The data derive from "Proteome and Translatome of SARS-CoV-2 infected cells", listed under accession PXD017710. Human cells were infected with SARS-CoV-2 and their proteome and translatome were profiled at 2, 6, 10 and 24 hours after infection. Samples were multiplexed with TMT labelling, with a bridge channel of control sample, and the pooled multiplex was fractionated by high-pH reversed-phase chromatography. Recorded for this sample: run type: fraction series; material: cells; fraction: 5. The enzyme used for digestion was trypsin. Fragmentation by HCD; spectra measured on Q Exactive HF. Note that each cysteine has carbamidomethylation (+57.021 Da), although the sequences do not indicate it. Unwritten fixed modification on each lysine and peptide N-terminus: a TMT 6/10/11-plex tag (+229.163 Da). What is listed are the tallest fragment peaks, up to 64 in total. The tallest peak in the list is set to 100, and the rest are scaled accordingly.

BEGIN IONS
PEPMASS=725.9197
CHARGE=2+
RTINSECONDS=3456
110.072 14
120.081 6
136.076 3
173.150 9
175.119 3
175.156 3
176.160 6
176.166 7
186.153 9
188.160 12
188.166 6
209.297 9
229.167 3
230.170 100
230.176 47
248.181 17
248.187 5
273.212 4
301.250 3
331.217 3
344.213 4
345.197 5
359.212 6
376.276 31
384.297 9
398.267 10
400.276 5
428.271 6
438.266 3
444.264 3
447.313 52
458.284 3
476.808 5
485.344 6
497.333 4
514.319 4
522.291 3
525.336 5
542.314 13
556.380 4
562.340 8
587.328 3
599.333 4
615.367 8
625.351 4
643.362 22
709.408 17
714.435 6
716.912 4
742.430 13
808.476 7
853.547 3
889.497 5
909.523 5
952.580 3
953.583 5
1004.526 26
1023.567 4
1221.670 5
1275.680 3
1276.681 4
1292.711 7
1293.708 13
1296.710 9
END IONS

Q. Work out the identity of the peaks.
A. F immonium (120.081), cleaved tag (230.170), y1+ (376.276), a2+ (400.276), b2+ (428.271), y2+ (447.313), a3+ (514.319), b3+ (542.314), y3+ (562.340), a4+ (615.367), b4-H2O+ (625.351), b4+ (643.362), y4+ (709.408), a5+ (714.435), prec-H2O++ (716.912), b5+ (742.430), y5+ (808.476), b6+ (889.497), y6+ (909.523), b7+ (1004.526), y7+ (1023.567)

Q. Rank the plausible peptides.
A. PTNTVFDAK - confident

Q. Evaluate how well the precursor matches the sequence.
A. The theoretical value, m/z 725.9189, yields a relative error of +1.0 ppm.